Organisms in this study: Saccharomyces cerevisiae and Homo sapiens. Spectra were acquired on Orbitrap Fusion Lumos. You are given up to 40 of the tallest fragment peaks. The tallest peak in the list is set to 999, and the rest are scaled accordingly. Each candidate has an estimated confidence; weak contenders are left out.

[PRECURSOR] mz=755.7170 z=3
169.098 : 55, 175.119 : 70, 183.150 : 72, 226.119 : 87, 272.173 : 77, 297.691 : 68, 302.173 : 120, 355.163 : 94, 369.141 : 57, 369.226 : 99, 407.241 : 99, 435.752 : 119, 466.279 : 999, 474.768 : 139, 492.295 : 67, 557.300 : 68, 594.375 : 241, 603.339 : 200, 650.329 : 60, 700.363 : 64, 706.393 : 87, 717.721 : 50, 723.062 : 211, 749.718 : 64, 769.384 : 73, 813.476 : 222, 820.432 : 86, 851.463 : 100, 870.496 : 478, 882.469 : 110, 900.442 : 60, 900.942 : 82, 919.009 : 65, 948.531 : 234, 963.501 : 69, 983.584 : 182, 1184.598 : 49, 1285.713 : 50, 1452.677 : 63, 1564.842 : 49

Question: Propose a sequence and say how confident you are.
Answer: KLASQGDS(ph)ISSQLGPIHPPPR
Estimated confidence: 85%
Alternatives: KLASQGDSIS(ph)SQLGPIHPPPR (confidence 5%); KLASQGDSISS(ph)QLGPIHPPPR (confidence 5%)

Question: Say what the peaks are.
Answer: 175.119 [y1], 272.173 [y2], 369.226 [y3], 466.279 [y4], 603.339 [y5], 302.173 [y5++], 813.476 [y7], 407.241 [y7++], 870.496 [y8], 435.752 [y8++], 983.584 [y9], 492.295 [y9++], 1285.713 [y12], 700.363 [b7], 1452.677 [b14], 900.442 [b17++], 820.432 [y16-H3PO4++], 963.501 [y19-H3PO4++], 769.384 [b8-H3PO4], 882.469 [b9-H3PO4], 1184.598 [b12-H3PO4], 1564.842 [b16-H3PO4], 723.062 [parent-H3PO4+++], 749.718 [parent-H2O+++], 900.942 [b17++ isotope]

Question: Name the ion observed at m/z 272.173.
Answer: m/z 272.173 is y2: the last 2 residues (PR), charge 1+.